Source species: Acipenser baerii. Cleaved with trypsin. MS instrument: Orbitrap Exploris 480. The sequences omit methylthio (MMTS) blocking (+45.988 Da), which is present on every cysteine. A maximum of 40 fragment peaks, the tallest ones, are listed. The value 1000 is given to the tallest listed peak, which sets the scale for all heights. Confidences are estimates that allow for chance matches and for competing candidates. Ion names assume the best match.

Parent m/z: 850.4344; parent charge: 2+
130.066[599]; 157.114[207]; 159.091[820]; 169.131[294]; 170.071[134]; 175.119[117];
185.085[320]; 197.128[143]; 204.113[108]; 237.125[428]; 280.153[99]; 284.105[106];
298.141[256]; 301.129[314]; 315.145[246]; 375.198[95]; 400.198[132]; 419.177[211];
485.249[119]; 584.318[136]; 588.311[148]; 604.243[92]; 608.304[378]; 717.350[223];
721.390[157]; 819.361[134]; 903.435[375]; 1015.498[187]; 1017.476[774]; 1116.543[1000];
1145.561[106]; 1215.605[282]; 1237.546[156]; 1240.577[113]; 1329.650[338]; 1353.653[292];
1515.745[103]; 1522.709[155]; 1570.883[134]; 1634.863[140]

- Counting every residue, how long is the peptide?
  Residue count: 14.

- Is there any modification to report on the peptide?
  No, none to report.

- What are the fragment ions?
  y(1) (175.12) | y(3) (375.20) | y(5) (588.31) | y(6) (717.35) | y(7) (903.44) | y(8) (1017.48) | y(9) (1116.54) | y(10) (1215.61) | y(10)^2 (608.30) | y(11) (1329.65) | y(12) (1515.75) | b(4) (485.25) | b(5) (584.32) | internal WN (301.13) | internal WNV (400.20) | immonium W (159.09)

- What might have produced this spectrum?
  - AIWNVVNWENVAER [99%]

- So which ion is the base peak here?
  At m/z 1116.543: y(9), corresponding to the last 9 residues (VNWENVAER), charge 1+.